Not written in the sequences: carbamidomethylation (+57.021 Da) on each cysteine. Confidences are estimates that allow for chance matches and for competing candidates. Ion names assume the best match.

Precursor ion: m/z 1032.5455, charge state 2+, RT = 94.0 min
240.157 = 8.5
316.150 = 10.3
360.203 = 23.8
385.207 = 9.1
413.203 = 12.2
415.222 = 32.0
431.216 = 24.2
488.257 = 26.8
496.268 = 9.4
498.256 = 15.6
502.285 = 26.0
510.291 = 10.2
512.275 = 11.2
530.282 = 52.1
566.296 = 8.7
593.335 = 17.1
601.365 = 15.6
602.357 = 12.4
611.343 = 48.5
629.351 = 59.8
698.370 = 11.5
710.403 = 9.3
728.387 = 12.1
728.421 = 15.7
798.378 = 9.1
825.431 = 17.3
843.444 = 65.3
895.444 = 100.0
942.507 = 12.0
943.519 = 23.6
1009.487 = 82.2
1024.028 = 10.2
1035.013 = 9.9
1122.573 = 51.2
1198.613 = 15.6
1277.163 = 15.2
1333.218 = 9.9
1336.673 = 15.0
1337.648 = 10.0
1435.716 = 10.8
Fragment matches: 360.20 (y3) | 488.26 (y4) | 798.38 (y6) | 895.44 (y7) | 1009.49 (y8) | 1122.57 (y9) | 1336.67 (y11) | 1435.72 (y12) | 431.22 (b4) | 530.28 (b5) | 629.35 (b6) | 728.42 (b7) | 843.44 (b8) | 942.51 (b9) | 413.20 (b4-H2O) | 512.28 (b5-H2O) | 611.34 (b6-H2O) | 710.40 (b7-H2O) | 825.43 (b8-H2O) | 502.29 (a5) | 1024.03 (prec-NH3++) | 316.15 (internal-SEV) | 415.22 (internal-SEVV)
Proposed peptide: TISEVVVDVLNPFYQANR
Estimated probability: 0.99
Other possibilities: n/a
PTMs: none; Chemical formula: C93H146N24O29; Calculated monoisotopic mass: 2063.0688 Da; Precursor mass error: +3.7 ppm; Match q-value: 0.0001; Precursor neutral mass: 2063.076 Da

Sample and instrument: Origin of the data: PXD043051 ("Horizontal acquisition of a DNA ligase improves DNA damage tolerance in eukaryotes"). Sample: Adineta vaga. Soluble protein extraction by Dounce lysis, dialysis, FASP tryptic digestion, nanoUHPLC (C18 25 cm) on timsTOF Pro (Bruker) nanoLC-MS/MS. Proteins were proteolysed with trypsin. The instrument used was timsTOF Pro.